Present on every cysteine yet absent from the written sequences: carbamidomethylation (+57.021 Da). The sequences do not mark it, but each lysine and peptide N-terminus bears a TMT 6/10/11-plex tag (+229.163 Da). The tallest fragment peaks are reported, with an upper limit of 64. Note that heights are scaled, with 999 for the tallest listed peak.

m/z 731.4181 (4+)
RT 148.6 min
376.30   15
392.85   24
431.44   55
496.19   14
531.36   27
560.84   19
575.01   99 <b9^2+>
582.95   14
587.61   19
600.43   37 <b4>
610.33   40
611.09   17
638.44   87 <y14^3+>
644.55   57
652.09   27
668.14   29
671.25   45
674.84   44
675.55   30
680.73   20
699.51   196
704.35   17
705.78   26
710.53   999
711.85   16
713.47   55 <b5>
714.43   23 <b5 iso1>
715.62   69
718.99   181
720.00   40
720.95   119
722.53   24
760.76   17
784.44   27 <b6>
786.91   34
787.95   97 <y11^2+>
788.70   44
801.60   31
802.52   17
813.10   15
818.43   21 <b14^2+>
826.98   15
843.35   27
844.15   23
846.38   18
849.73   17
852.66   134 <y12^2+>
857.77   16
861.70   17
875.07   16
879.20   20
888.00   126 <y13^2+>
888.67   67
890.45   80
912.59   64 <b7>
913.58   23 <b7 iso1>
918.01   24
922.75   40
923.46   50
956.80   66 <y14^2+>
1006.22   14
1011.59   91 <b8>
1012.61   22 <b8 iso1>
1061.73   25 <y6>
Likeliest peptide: EIGAIAQVHAEN[Deamidated]GDLIAEGAKK
Reliability: highly likely, 95%
Runners-up: -
PTMs: deamidation on N12
Formula: C120[13C]12H219N30[15N]3O40
Precursor error: +0.1 ppm
Share of listed intensity explained: 26%
Bonds covered: 10 of 21
Source protein: Dihydropyrimidinase (Dpys, Q63150)
Organism: Rattus norvegicus
Order taken from the database: E1-A4, N12-D14, A17-K22

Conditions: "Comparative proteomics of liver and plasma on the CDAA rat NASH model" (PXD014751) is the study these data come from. Material from Rattus norvegicus was analysed. The protease here was trypsin. MS2 spectra: CID, acquired on Orbitrap Fusion Lumos. Fragment tolerance: 0.5 m/z.